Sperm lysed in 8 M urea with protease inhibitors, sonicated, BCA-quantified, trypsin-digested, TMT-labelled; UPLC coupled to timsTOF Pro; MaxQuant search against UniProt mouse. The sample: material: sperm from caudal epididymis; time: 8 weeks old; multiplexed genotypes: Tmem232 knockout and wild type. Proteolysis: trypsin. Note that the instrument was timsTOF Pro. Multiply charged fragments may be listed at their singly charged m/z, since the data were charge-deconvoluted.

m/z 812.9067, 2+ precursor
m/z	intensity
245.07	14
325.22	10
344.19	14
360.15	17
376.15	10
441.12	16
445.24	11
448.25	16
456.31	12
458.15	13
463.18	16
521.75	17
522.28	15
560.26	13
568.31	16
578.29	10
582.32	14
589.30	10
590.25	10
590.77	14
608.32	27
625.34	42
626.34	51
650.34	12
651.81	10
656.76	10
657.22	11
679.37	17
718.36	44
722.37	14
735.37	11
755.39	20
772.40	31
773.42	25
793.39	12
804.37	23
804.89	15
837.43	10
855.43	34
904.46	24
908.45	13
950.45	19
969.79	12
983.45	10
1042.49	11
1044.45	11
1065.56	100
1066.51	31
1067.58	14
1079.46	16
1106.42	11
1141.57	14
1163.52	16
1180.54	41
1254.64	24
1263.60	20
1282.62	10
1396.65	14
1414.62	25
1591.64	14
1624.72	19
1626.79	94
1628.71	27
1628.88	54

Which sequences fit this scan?
MVLTNYMFPQQPR, 99%

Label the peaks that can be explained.
344.19 b3
445.24 b4
590.77 y9++
608.32 y5-NH3
625.34 y5
722.37 b6
755.39 y6-NH3
772.40 y6
804.37 precursor-NH3++
983.45 b8-NH3
1066.51 y8
1163.52 y9-NH3
1180.54 y9
1263.60 y10-H2O